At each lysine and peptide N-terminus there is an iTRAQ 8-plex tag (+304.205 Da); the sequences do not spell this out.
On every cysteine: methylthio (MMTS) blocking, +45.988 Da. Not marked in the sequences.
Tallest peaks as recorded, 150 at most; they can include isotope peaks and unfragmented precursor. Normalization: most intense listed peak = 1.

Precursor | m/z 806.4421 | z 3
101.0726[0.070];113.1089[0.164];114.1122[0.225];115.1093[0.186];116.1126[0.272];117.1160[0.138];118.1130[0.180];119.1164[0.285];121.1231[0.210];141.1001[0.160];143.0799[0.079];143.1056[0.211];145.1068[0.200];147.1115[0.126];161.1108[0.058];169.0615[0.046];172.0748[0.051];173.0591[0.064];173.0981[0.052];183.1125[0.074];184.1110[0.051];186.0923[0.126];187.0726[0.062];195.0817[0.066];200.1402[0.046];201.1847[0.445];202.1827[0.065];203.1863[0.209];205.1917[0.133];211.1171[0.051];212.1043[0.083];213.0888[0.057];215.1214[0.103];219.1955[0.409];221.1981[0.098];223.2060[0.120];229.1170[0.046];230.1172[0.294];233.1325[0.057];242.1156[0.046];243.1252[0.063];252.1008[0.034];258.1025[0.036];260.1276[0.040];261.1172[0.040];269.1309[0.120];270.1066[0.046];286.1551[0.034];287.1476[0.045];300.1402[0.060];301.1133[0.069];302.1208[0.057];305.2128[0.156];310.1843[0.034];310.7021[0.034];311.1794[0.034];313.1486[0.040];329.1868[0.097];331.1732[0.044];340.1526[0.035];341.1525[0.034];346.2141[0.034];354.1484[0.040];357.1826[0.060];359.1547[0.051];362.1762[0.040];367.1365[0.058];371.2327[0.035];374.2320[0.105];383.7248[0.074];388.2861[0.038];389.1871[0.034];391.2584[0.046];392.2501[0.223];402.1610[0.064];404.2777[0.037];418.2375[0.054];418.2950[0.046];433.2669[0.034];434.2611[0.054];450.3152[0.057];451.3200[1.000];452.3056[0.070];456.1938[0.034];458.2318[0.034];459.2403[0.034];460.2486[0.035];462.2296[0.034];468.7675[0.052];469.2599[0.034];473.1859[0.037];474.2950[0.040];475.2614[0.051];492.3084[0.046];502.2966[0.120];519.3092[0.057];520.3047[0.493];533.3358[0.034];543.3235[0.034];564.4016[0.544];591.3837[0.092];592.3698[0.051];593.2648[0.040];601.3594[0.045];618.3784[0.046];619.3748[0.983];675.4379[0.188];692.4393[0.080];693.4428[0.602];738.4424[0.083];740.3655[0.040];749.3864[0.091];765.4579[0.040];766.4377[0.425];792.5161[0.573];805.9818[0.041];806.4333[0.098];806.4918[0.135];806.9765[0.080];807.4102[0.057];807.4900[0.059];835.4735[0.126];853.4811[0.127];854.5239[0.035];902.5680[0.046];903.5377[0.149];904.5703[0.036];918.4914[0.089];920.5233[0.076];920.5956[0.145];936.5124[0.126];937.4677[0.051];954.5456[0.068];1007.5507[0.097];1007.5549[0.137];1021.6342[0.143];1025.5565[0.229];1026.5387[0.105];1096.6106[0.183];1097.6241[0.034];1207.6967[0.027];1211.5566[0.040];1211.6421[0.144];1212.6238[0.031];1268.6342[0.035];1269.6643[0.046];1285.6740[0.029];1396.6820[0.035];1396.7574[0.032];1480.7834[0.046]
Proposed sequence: SQVFSTAADGQTQVEIK
Confidence: firm, 99%
Alternatives: n/a
Precursor mass error: -0.6 ppm
Backbone bonds with an ion: 14 of 16
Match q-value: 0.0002
Protein: Stress-70 protein, mitochondrial (HSPA9, P38646)
Species: Homo sapiens
Precursor neutral mass: 2416.304 Da
Order not fixed by the main ion series: T6-A7, T12-Q13
Ions assigned: immonium Q = 101.0726; reporter ion = 113.1089; reporter ion = 114.1122; reporter ion = 115.1093; reporter ion = 116.1126; reporter ion = 117.1160; reporter ion = 118.1130; reporter ion = 119.1164; int. AD = 187.0726; int. VE = 229.1170; int. STA-H2O = 242.1156; int. STA = 260.1276; int. DGQ = 301.1133; cleaved tag = 305.2128; int. TAAD = 359.1547; b_1+ = 392.2501; int. DGQT = 402.1610; y_1+ = 451.3200; a_2+ = 492.3084; b_2-H2O+ = 502.2966; b_2+ = 520.3047; y_2+ = 564.4016; a_3+ = 591.3837; b_3-H2O+ = 601.3594; b_3+ = 619.3748; y_3-H2O+ = 675.4379; y_3+ = 693.4428; b_4+ = 766.4377; y_4+ = 792.5161; b_5-H2O+ = 835.4735; b_5+ = 853.4811; y_5-H2O+ = 902.5680; y_5-NH3+ = 903.5377; b_6-H2O+ = 936.5124; b_7-H2O+ = 1007.5507; y_6+ = 1021.6342; b_7+ = 1025.5565; b_8+ = 1096.6106; b_9+ = 1211.6421; b_10+ = 1268.6342; b_11+ = 1396.6820

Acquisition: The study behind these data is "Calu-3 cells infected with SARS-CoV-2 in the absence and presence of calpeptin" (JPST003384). Derived from Homo sapiens. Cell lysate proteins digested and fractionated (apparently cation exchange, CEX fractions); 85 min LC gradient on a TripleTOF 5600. Recorded for this sample: strain: Calu-3; material: cells. Proteins were cut into peptides with trypsin. Instrument = TripleTOF 5600.